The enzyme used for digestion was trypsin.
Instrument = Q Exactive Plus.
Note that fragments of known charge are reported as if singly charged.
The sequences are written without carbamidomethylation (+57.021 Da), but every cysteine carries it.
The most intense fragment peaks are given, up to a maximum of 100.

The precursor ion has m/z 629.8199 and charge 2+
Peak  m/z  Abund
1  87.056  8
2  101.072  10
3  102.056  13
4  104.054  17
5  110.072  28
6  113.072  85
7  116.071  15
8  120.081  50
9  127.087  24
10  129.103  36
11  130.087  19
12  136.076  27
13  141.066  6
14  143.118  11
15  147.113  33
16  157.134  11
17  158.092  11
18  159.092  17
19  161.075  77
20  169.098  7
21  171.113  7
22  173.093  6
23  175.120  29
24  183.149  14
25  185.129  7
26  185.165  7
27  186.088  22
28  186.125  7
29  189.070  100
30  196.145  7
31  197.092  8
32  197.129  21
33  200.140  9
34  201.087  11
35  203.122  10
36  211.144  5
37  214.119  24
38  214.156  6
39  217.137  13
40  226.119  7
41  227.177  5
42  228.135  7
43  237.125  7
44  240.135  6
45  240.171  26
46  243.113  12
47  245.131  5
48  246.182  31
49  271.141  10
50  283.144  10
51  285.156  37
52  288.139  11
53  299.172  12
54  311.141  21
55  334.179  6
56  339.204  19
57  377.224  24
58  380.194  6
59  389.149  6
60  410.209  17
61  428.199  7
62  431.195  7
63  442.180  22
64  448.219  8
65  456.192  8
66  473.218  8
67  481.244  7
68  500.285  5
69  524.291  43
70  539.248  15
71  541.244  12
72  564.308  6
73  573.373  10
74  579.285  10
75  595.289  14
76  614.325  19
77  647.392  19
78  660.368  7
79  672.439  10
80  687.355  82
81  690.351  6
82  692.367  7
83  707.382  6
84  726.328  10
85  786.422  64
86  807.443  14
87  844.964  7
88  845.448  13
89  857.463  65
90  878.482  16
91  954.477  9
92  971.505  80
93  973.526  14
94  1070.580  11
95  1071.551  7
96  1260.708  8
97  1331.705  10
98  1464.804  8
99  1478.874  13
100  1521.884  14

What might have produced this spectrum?
- GMVNAVYFMVK: 99%

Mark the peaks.
147.11 is y1, 246.18 is y2, 377.22 is y3, 524.29 is y4, 687.36 is y5, 786.42 is y6, 857.46 is y7, 971.51 is y8, 1070.58 is y9, 189.07 is b2, 288.14 is b3, 473.22 is b5, 129.10 is y1-H2O, 130.09 is y1-NH3, 954.48 is y8-NH3, 456.19 is b5-NH3, 161.08 is a2, 143.12 is internal-AV-CO, 158.09 is internal-NA-CO, 171.11 is internal-AV, 186.09 is internal-NA, 186.13 is internal-VN-CO, 214.12 is internal-VN, 283.14 is internal-YF-CO, 285.16 is internal-VNA, 311.14 is internal-YF, 334.18 is internal-AVY, 410.21 is internal-VYF, 442.18 is internal-YFM, 448.22 is internal-NAVY, 481.24 is internal-AVYF, 87.06 is N immonium, 104.05 is M immonium, 120.08 is F immonium, 136.08 is Y immonium